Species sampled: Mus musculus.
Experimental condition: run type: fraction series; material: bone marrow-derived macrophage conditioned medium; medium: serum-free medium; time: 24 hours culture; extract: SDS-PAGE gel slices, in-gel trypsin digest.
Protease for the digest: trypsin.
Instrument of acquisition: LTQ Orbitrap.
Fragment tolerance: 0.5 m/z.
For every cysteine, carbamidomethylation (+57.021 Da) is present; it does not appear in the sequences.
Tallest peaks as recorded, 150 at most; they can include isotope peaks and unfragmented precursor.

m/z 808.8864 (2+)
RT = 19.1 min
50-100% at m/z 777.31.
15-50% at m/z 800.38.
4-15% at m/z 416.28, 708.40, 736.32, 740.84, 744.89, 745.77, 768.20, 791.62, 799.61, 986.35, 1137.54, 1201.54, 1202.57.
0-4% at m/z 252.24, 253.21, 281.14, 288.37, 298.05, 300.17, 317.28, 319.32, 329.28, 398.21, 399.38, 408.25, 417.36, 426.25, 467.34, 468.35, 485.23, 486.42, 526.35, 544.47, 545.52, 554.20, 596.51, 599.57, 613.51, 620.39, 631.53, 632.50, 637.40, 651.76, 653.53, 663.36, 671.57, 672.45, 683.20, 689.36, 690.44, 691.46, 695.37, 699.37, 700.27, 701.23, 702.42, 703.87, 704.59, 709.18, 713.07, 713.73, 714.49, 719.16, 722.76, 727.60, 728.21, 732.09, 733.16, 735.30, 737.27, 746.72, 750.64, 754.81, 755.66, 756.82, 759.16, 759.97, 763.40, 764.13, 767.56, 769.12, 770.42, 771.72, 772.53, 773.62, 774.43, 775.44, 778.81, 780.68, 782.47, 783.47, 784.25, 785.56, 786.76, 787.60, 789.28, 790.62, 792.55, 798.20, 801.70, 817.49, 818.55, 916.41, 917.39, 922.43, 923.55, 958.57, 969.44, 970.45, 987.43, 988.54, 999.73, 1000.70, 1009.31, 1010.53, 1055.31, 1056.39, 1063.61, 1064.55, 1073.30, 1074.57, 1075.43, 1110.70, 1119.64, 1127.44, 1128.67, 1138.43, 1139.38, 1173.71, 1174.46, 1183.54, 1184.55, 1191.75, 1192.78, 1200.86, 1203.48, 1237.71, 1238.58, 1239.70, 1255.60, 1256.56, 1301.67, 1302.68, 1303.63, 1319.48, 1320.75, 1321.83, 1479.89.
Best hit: HCQQM(+15.99)VWSKPTAK (prob. 99%)
Modified residues: oxidation on M5
Precursor error: -1.0 ppm
Intensity explained: 17%
Bond coverage: 5 of 12
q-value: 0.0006
Protein match: Prosaposin (Psap, Q61207)
Protein's organism: Mus musculus
Neutral mass: 1615.758 Da
Stretches of unproven order: Q3-W7, P10-K13
Annotated peaks: 416.28 is y4, 631.53 is y6, 1319.48 is y11, 740.84 is y12²⁺, 298.05 is b2, 986.35 is b7, 1073.30 is b8, 1201.54 is b9, 417.36 is y4 13C, 632.50 is y6 13C, 987.43 is b7 13C, 1202.57 is b9 13C